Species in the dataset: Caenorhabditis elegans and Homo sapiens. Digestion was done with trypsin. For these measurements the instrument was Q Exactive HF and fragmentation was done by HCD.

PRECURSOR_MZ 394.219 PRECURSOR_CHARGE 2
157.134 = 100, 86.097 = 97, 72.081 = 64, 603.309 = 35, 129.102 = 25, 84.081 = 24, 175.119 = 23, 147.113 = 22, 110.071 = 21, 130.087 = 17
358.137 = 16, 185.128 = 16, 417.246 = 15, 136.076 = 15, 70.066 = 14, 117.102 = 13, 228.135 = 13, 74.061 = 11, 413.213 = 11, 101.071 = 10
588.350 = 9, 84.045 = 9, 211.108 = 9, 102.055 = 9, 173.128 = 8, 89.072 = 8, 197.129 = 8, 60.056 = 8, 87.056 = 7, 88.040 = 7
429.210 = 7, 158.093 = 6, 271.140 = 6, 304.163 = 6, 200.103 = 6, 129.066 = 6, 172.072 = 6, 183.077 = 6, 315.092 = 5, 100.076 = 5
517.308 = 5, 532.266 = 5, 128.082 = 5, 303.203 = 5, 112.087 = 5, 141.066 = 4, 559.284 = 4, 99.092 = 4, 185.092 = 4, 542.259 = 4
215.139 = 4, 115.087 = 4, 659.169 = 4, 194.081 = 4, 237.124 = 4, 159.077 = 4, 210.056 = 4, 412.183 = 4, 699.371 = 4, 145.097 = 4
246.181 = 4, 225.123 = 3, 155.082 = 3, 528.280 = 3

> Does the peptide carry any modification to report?
No, nothing to report.

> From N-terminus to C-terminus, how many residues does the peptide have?
Peptide length = 8 residues.

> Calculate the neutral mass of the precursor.
Neutral mass: 786.423 Da; formula: (m/z − 1.00728) × 2.

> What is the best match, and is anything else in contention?
AIADNGVK
Posterior probability: 99%

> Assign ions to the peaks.
72.081 is imm. V, 84.081 is imm. K-NH3, 86.097 is imm. L/I, 87.056 is imm. N, 88.040 is imm. D, 129.102 is y1-H2O, 130.087 is y1-NH3, 147.113 is y1, 157.134 is a2, 172.072 is int(NG), 185.128 is b2, 246.181 is y2, 271.140 is int(NGV), 303.203 is y3, 358.137 is int(ADNG), 417.246 is y4, 542.259 is b6, 603.309 is y6, 699.371 is y7-NH3

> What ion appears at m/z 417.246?
Ion y4 is the peak at m/z 417.246: the last 4 residues (NGVK), charge 1+.

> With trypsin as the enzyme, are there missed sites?
Missed cleavages: none.

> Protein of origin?
T-complex protein 1 subunit theta (cct-8, Q9N358, Caenorhabditis elegans), residues 282 to 289.